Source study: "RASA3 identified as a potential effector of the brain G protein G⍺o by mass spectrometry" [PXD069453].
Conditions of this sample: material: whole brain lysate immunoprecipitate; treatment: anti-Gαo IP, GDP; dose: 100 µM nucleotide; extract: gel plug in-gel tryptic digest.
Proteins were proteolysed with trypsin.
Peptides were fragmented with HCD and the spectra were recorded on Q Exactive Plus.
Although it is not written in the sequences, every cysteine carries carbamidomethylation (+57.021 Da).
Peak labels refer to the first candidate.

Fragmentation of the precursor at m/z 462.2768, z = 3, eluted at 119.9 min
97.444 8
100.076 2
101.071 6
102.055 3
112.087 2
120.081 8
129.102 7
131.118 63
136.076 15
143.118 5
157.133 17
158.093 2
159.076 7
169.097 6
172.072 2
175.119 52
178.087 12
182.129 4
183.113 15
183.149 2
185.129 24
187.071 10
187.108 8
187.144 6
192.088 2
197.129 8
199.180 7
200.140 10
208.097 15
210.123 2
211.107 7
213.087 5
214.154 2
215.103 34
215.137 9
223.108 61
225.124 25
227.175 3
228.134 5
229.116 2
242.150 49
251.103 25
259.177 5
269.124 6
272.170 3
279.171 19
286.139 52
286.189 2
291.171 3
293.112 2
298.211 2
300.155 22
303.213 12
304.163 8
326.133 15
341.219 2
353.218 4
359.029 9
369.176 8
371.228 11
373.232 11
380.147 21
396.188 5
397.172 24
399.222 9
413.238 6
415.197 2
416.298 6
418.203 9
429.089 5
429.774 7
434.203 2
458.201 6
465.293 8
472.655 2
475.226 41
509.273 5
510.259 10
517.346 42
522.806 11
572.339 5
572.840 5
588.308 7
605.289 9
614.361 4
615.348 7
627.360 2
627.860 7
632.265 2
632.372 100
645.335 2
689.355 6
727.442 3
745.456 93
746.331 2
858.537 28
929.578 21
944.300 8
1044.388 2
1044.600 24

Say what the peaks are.
y1 +R = 175.119; y2 +K = 303.213; y3 +I = 416.298; y4 +T = 517.346; y4++ = 259.177; y5 +D = 632.372; y6 +I = 745.456; y6++ = 373.232; y7 +L = 858.537; y7++ = 429.774; y8 +A = 929.578; y8++ = 465.293; y9 +D = 1044.600; y9++ = 522.806; y10++ +V = 572.339; b2 +LQ = 242.150; b3 +V = 341.219; y1-NH3 = 158.093; y2-NH3 = 286.189; y3-NH3++ = 200.140; y5-H2O = 614.361; y5-NH3 = 615.348; y6-H2O = 727.442; y11-H2O++ = 627.360; y11-NH3++ = 627.860; b2-NH3 = 225.124; b5-H2O = 509.273; b5-NH3 = 510.259; a2 = 214.154; int(AL-CO) = 157.133; int(DA-CO) = 159.076; int(AL) = 185.129; int(DA) = 187.071; int(VD-CO) = 187.108; int(LI-CO) = 199.180; int(VD) = 215.103; int(LI) = 227.175; int(QV) = 228.134; int(ID) = 229.116; int(VDA) = 286.139; int(ALI) = 298.211; int(DAL) = 300.155; int(VDAL) = 399.222; int(DALI) = 413.238; imm(Q) = 101.071; imm(R-NH3) = 112.087; y10++ iso1 = 572.840

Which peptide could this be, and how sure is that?
LQVDALIDTIKR
Confidence in the match: 0.99
Runners-up: n/a

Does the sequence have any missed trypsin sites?
1 (after K11).

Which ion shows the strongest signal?
At m/z 632.372: y5, corresponding to the last 5 residues (DTIKR), charge 1+.